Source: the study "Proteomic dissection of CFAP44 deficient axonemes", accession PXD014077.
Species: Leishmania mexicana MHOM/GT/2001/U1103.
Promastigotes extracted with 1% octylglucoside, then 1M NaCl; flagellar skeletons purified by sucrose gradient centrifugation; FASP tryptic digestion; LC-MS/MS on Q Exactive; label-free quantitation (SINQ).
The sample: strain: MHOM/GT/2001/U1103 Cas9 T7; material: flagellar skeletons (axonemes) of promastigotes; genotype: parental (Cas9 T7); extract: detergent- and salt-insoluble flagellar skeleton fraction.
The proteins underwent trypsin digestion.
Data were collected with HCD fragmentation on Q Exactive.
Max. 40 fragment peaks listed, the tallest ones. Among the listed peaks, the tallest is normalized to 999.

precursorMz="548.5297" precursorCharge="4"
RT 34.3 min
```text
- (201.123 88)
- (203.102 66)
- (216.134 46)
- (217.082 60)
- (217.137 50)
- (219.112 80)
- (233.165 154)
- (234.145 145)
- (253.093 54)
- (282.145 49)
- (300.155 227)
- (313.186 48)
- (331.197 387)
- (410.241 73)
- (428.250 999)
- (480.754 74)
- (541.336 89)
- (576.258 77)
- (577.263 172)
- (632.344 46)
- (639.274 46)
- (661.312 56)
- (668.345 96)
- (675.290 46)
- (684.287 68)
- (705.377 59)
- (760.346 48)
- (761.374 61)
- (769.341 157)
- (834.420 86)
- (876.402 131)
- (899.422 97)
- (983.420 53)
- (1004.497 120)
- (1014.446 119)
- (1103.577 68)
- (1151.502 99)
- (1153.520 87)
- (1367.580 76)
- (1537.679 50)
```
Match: AVSEHDERATGPATDLLPPSK (confidence 90%)
Elemental formula: C93H151N27O34
Calculated monoisotopic mass: 2190.0917 Da
Explained intensity: 58%
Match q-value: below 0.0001
Organism: Leishmania mexicana
Residues whose order the peaks leave open: A1-H5, E7-G11, P12-A13, T14-D15, S20-K21
Peaks accounted for:
234.145  y2
331.197  y3
428.250  y4
541.336  y5
834.420  y16^2
639.274  b6
1153.520  b11
577.263  b11^2
661.312  b13^2
1537.679  b15
769.341  b15^2
216.134  y2-18
313.186  y3-18
410.241  y4-18
760.346  b15-18^2
217.082  internal-SE
253.093  internal-HD
282.145  internal-PPS